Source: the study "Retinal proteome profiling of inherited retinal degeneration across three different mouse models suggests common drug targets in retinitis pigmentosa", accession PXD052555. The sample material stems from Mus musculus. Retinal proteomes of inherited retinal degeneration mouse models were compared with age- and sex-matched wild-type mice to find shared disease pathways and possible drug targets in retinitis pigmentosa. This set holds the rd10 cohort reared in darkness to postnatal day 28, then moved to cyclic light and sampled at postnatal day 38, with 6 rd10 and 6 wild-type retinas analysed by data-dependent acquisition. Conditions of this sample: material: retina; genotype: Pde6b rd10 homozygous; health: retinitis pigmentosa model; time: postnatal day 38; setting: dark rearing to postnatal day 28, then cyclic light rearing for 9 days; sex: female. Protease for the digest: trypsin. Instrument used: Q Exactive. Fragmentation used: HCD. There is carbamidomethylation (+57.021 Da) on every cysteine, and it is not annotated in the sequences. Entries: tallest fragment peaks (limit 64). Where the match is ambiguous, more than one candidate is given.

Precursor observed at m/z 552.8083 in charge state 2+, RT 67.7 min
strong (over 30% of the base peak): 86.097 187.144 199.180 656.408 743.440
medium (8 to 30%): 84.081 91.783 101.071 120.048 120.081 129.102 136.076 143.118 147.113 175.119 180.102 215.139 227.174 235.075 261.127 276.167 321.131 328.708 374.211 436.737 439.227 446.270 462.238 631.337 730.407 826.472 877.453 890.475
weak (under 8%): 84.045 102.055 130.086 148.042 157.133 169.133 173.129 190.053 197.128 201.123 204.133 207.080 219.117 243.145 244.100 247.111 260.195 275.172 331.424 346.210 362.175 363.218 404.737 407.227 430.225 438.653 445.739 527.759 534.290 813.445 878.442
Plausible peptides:
- TLM[Oxidation]SPLGITR [0.99]
Modifications: oxidation on M3
Chemical formula: C47H85N13O15S
Theoretical neutral mass: 1103.6009 Da
Error: +1.1 ppm
Bonds covered: 6 of 9
Fragment ions: 175.119 = y1 | 276.167 = y2 | 446.270 = y4 | 656.408 = y6 | 328.708 = y6 2+ | 743.440 = y7 | 890.475 = y8 | 445.739 = y8 2+ | 215.139 = b2 | 362.175 = b3 | 363.218 = y7-H2O 2+ | 826.472 = y8-CH4SO | 436.737 = y8-H2O 2+ | 197.128 = b2-H2O | 187.144 = a2 | 207.080 = internal-M[Oxidation]S-CO | 235.075 = internal-M[Oxidation]S | 261.127 = internal-LM[Oxidation] | 86.097 = immonium L/I